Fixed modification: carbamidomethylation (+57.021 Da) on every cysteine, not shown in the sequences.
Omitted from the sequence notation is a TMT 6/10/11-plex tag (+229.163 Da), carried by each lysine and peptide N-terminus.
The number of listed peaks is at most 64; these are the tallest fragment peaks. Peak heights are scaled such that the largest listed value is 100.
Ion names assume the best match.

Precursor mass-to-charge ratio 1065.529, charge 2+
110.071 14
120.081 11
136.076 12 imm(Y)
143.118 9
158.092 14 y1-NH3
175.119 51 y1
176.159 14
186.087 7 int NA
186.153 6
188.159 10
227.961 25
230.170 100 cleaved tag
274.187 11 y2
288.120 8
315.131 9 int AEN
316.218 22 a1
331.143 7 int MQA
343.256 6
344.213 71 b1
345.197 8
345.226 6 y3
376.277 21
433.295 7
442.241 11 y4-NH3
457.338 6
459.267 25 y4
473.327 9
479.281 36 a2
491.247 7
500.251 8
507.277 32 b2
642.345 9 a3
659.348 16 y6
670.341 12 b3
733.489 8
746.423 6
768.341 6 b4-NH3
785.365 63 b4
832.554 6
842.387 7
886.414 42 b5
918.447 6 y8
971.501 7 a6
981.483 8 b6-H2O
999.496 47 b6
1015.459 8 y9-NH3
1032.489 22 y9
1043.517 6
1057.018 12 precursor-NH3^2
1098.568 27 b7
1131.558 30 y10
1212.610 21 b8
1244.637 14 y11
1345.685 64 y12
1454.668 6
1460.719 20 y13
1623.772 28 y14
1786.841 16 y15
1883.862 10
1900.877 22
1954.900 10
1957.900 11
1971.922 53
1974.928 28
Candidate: NYYDTIVNMQAENAVR, 0.99
PTMs: only the fixed ones
Chemical formula: C89[13C]4H145N24[15N]O30S
Calculated mass: 2129.0414 Da
Bond coverage: 13 of 15
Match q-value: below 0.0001
From protein: Protein mesh (mesh, Q0KHY3)
Protein positions: 1102-1117
Residues whose order the peaks leave open: M9-Q10, A11-E12

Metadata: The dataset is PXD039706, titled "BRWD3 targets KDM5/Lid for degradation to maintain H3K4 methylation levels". The sample was taken from Drosophila melanogaster. Conditions of this sample: material: embryos; time: 18-24 h after egg laying; extract: anti-HA immunoprecipitation; mixed conditions: BRWD3-HA IP and Oregon-R control IP, 3 replicates each. Digestion protease: trypsin. The mass spectrometer used was Orbitrap Fusion, with HCD as the fragmentation method.